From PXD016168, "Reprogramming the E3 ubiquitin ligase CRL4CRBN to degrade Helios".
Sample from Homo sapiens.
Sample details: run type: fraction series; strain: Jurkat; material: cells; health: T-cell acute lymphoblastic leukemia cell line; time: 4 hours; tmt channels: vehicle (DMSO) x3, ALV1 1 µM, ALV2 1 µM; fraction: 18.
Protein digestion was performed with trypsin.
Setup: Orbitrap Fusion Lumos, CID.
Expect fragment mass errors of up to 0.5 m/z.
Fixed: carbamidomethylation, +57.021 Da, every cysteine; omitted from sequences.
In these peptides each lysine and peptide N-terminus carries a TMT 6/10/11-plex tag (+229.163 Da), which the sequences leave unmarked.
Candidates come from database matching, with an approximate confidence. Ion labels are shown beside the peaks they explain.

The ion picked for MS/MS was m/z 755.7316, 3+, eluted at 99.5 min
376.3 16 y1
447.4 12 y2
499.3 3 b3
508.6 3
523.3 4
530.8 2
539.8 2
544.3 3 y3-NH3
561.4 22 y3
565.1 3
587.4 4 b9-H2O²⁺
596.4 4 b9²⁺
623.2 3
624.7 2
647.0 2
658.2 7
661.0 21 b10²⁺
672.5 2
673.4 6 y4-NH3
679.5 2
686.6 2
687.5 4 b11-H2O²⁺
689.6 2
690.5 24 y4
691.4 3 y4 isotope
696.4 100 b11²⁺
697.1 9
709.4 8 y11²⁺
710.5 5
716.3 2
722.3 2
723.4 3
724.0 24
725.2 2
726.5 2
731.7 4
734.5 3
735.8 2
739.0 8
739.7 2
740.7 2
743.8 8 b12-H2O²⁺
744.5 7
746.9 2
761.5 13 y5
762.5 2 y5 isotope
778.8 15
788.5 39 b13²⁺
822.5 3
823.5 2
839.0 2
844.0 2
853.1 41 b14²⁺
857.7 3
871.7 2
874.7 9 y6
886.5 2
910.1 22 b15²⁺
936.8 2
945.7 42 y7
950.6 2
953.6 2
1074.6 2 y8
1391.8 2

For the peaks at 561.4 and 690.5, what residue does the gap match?
Difference 129.1, in line with glutamate (E) (residue mass 129.0).

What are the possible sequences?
{"PGDHDPETLEAIAENAK": "99%"}

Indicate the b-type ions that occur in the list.
b3, b9, b10, b11, b13, b14 and b15.

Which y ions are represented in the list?
y1, y2, y3, y4, y5, y6, y7, y8 and y11.